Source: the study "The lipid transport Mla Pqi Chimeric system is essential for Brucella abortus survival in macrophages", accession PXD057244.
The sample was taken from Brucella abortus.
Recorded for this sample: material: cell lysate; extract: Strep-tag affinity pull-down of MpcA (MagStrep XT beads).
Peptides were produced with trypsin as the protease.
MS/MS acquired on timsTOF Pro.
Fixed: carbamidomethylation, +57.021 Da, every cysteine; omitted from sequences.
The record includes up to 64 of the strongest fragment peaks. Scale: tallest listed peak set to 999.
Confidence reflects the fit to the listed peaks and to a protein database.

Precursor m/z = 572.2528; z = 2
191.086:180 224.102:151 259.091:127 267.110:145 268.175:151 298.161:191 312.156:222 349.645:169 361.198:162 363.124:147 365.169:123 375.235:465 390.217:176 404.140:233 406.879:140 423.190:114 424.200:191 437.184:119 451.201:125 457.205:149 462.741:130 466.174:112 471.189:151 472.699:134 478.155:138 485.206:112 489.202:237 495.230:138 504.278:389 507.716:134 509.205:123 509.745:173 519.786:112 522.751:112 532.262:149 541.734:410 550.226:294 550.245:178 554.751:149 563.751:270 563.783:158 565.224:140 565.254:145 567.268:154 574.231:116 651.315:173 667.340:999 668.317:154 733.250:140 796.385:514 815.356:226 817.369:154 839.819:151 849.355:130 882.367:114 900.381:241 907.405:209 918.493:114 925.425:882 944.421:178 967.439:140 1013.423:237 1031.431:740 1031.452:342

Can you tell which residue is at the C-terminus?
Residue: arginine (R).

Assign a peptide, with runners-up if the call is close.
SMEEYESLR, 99%

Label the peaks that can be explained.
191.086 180 a2
224.102 151 ?
259.091 127 ?
267.110 145 ?
268.175 151 ?
298.161 191 ?
312.156 222 ?
349.645 169 ?
361.198 162 ?
363.124 147 ?
365.169 123 ?
375.235 465 y3
390.217 176 ?
404.140 233 ?
406.879 140 ?
423.190 114 ?
424.200 191 ?
437.184 119 ?
451.201 125 ?
457.205 149 ?
462.741 130 ?
466.174 112 ?
471.189 151 ?
472.699 134 ?
478.155 138 ?
485.206 112 ?
489.202 237 ?
495.230 138 ?
504.278 389 y4
507.716 134 ?
509.205 123 ?
509.745 173 ?
519.786 112 ?
522.751 112 ?
532.262 149 ?
541.734 410 ?
550.226 294 ?
550.245 178 ?
554.751 149 ?
563.751 270 ?
563.783 158 ?
565.224 140 ?
565.254 145 ?
567.268 154 ?
574.231 116 ?
651.315 173 ?
667.340 999 y5
668.317 154 ?
733.250 140 ?
796.385 514 y6
815.356 226 ?
817.369 154 ?
839.819 151 ?
849.355 130 ?
882.367 114 ?
900.381 241 ?
907.405 209 ?
918.493 114 ?
925.425 882 y7
944.421 178 ?
967.439 140 ?
1013.423 237 ?
1031.431 740 ?
1031.452 342 ?

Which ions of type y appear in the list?
y3, y4, y5, y6 and y7.